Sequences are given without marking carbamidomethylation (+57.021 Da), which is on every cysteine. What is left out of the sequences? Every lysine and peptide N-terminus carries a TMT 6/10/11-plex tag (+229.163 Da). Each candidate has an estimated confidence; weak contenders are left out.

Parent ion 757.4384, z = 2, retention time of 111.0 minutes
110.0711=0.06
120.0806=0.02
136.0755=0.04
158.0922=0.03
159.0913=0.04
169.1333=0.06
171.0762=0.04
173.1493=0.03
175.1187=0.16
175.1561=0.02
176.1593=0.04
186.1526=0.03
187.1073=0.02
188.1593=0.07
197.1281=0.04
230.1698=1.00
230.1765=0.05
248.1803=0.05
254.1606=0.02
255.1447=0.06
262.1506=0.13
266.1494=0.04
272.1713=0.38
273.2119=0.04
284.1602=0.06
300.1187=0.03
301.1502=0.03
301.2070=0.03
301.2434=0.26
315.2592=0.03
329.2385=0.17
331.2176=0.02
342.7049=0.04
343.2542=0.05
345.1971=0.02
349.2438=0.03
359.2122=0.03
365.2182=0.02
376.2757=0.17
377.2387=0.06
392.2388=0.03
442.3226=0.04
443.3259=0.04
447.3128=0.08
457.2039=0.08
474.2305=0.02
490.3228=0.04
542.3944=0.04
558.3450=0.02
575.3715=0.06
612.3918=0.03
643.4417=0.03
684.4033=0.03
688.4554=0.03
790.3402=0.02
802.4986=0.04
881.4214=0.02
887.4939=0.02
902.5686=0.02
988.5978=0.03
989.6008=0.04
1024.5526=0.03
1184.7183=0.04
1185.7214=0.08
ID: FLHGVIVAADSR
Reliability: strong
PTMs: only the fixed ones | Formula: C66[13C]4H113N18[15N]O18 | Mass error: +0.5 ppm | Share of listed intensity explained: 37% | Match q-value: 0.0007
Explained peaks:
110.0711=0.06 = imm H
120.0806=0.02 = imm F
136.0755=0.04 = ?
158.0922=0.03 = y1-NH3+
159.0913=0.04 = ?
169.1333=0.06 = ?
171.0762=0.04 = ?
173.1493=0.03 = ?
175.1187=0.16 = y1+
175.1561=0.02 = ?
176.1593=0.04 = ?
186.1526=0.03 = ?
187.1073=0.02 = ?
188.1593=0.07 = ?
197.1281=0.04 = ?
230.1698=1.00 = cleaved tag
230.1765=0.05 = ?
248.1803=0.05 = ?
254.1606=0.02 = ?
255.1447=0.06 = ?
262.1506=0.13 = y2+
266.1494=0.04 = ?
272.1713=0.38 = ?
273.2119=0.04 = ?
284.1602=0.06 = ?
300.1187=0.03 = ?
301.1502=0.03 = y6-NH3++
301.2070=0.03 = ?
301.2434=0.26 = ?
315.2592=0.03 = ?
329.2385=0.17 = ?
331.2176=0.02 = ?
342.7049=0.04 = ?
343.2542=0.05 = ?
345.1971=0.02 = ?
349.2438=0.03 = a1+
359.2122=0.03 = ?
365.2182=0.02 = ?
376.2757=0.17 = ?
377.2387=0.06 = b1+
392.2388=0.03 = ?
442.3226=0.04 = ?
443.3259=0.04 = ?
447.3128=0.08 = ?
457.2039=0.08 = ?
474.2305=0.02 = ?
490.3228=0.04 = b2+
542.3944=0.04 = ?
558.3450=0.02 = ?
575.3715=0.06 = ?
612.3918=0.03 = ?
643.4417=0.03 = ?
684.4033=0.03 = b4+
688.4554=0.03 = ?
790.3402=0.02 = ?
802.4986=0.04 = ?
881.4214=0.02 = ?
887.4939=0.02 = y9+
902.5686=0.02 = ?
988.5978=0.03 = ?
989.6008=0.04 = ?
1024.5526=0.03 = y10+
1184.7183=0.04 = ?
1185.7214=0.08 = ?
Another precursor seems to contribute: VPVSVNLQAK [z=2] - 376.2757 y1+; 447.3128 y2+; 575.3715 y3+; 612.3918 b4+; 688.4554 y4+; 802.4986 y5+; 988.5978 y7+; 1184.7183 y9+

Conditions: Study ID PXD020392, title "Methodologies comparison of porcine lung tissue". Taxonomy: Sus scrofa domesticus. The study compares lung proteomes of control pigs and pigs that breathed hydrogen sulfide, using this as a test case for MS2, SPS-MS3 and real-time-search MS3 acquisition of TMT-labelled peptides. All conditions are pooled in one TMT 11-plex, so each run holds a mix of control and H2S samples and differs only in acquisition method. Proteolysis was carried out with trypsin. The spectra come from Orbitrap Fusion Lumos, and fragmentation was by HCD.